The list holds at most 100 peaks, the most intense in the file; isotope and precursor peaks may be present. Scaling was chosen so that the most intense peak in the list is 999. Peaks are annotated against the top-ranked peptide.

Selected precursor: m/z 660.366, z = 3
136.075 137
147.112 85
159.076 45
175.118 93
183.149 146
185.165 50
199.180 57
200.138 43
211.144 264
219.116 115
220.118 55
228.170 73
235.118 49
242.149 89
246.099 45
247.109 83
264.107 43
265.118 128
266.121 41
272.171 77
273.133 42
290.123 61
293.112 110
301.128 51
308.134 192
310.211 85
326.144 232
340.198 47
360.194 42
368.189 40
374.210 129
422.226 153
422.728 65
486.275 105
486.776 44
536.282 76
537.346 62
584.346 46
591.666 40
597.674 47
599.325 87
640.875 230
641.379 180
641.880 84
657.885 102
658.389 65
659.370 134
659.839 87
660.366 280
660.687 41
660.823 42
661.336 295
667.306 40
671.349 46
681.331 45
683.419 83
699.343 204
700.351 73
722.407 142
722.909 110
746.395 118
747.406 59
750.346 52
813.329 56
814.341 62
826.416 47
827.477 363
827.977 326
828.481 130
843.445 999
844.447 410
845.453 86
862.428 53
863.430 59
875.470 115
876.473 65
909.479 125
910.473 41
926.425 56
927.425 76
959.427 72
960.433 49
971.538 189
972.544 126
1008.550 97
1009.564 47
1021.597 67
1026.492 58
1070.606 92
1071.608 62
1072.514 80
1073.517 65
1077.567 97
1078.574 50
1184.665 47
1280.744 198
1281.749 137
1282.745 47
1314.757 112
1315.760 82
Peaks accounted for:
  175.118 y(1)
  272.171 y(2)
  599.325 y(5)
  746.395 y(6)
  843.445 y(7)
  422.226 y(7)^2
  971.538 y(8)
  486.275 y(8)^2
  1070.606 y(9)
  1280.744 y(11)
  640.875 y(11)^2
  722.407 y(12)^2
  827.477 y(14)^2
  597.674 y(15)^3
  326.144 b(3)
  536.282 b(5)
  699.343 b(6)
  909.479 b(8)
  1008.550 b(9)
  826.416 y(7)-17
  308.134 b(3)-18
  681.331 b(6)-18
  671.349 a(6)
  660.366 parent^3
  183.149 int(PL-28)
  211.144 int(PL)
  228.170 int(VK)
  235.118 int(HP)
  310.211 int(PLV)
  584.346 int(PLYPL)
  136.075 immonium Y
  422.728 y(7)^2+i
  486.776 y(8)^2+i
  641.379 y(11)^2+i
  641.880 y(11)^2+2i
  700.351 b(6)+i
  722.909 y(12)^2+i
  827.977 y(14)^2+i
  828.481 y(14)^2+2i
  844.447 y(7)+i
  845.453 y(7)+2i
  972.544 y(8)+i
  1071.608 y(9)+i
  1281.749 y(11)+i
  1282.745 y(11)+2i
Likeliest peptide: TSHPLYPLVKPFNNVPR
Posterior probability: 99%
Mods: none; Explained intensity: 64%; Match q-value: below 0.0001; Neutral mass: 1978.076 Da; Order not fixed by the main ion series: T1-S2, P4-L5, P7-L8, N13-V15

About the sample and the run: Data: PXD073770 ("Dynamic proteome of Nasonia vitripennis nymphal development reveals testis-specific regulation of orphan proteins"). The sample analysed here came from Nasonia vitripennis. The digesting enzyme was trypsin. Data acquired on Q Exactive HF.